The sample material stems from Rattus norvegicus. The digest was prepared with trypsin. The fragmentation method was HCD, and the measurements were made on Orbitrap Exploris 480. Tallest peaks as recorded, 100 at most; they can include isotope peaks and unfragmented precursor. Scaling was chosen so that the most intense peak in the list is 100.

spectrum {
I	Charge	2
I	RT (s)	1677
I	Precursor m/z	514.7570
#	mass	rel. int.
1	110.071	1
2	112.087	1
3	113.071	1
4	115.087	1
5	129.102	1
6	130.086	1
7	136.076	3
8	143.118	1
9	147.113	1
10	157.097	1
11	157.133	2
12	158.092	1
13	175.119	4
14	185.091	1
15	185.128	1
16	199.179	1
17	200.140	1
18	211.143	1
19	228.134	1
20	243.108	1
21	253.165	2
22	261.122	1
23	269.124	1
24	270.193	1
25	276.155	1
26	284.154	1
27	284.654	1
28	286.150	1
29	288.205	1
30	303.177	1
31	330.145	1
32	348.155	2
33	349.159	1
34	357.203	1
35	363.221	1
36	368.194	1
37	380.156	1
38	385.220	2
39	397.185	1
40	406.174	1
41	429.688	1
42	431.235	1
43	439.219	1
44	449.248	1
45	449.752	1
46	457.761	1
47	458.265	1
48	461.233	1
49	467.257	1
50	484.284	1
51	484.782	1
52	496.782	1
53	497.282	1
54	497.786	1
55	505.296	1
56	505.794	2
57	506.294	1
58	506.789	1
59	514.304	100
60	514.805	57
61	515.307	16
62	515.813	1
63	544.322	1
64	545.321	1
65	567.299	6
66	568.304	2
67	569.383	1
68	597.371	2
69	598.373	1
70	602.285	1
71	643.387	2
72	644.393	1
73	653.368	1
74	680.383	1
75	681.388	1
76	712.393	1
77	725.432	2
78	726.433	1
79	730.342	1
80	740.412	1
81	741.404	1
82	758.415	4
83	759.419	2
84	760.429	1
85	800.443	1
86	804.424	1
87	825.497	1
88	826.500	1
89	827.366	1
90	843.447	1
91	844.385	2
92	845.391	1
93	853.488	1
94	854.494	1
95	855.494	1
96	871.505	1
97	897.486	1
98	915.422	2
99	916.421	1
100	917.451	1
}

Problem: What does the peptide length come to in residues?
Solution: Residues: 8.

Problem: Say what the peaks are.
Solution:
147.113: y1
276.155: y2
439.219: y3
602.285: y4
730.342: y5
844.385: y6
915.422: y7
185.128: b2
129.102: y1-H2O
130.086: y1-NH3
827.366: y6-NH3
157.133: a2
136.076: Imm-Y
845.391: y6 isotope
916.421: y7 isotope

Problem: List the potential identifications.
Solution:
#1 LANQYYEK, probability 0.99